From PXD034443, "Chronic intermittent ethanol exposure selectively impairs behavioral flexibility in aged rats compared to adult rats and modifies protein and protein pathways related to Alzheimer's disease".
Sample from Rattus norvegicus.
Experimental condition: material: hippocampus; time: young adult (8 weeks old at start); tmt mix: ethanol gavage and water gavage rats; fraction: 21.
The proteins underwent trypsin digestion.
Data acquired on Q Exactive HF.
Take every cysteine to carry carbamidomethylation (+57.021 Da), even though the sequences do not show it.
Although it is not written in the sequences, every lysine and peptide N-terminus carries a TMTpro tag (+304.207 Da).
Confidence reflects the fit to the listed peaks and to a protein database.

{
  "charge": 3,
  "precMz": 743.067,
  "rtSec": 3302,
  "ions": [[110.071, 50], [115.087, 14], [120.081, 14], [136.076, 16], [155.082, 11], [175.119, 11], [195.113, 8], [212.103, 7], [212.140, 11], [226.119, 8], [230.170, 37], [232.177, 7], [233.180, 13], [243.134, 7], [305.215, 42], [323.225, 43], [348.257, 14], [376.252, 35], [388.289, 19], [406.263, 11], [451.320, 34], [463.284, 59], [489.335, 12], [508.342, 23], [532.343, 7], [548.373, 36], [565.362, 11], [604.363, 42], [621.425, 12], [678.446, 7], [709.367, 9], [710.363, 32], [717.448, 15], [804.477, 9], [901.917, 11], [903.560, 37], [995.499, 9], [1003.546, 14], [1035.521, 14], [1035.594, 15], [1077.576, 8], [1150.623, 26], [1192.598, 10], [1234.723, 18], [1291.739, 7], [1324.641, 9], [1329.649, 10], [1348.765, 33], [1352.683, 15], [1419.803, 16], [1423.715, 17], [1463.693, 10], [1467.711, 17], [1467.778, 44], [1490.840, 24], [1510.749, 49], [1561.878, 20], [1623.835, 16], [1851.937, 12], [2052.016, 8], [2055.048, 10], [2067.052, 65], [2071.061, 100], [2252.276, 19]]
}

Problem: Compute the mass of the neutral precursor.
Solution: The calculation (m/z − 1.00728) × 3 returns 2226.179 Da.

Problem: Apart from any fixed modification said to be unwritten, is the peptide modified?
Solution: No modification to report.

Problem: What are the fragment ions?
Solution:
451.32	y1 +K
548.37	y2 +P
1035.59	y6
1150.62	y7 +D
1352.68	y9 +SD
1423.72	y10 +A
1510.75	y11 +S
1623.84	y12 +I
1851.94	y14 +LD
376.25	b1 +A
489.34	b2 +L
604.36	b3 +D
717.45	b4 +I
804.48	b5 +S
1077.58	b8 +ASD
1192.60	b9 +D
348.26	a1
305.22	whole tag

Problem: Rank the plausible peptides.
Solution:
1. ALDISASDDEMARPK (99%)